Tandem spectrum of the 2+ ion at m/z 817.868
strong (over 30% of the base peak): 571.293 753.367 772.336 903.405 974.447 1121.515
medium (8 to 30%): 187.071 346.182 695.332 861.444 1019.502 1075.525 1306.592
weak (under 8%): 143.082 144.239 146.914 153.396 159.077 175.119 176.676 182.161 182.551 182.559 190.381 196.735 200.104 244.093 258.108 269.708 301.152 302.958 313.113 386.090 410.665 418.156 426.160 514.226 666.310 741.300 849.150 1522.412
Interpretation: AAGEGQFANW[+31.9898]PQGNR
Conf.: probable, 90%
Next best: none found
Calculated mass: 1633.7233 Da
Bonds covered: 9 of 14
Species: Mus musculus
Residues whose order the peaks leave open: G5-Q6, N9-W10, P11-Q12, G13-N14
Peaks accounted for: 175.119 (y1) | 346.182 (y3) | 571.293 (y5) | 903.405 (y7) | 974.447 (y8) | 1121.515 (y9) | 1306.592 (y11) | 143.082 (b2) | 200.104 (b3) | 514.226 (b6) | 772.336 (y6-NH3) | 159.077 (int(GE-CO)) | 187.071 (int(GE)) | 244.093 (int(GEG)) | 258.108 (int(AGE))

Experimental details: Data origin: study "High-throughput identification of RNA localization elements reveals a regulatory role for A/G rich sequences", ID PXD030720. organism=Mus musculus. Sample details: material: RNA pull-down eluate from differentiated neuronal cell lysate; extract: desthiobiotinylated RNA affinity purification. Digestion of the proteins employed trypsin. Recorded on Q Exactive HF. Peaks come from MaxQuant's processed lists, in which most multiply charged fragments are given as 1+.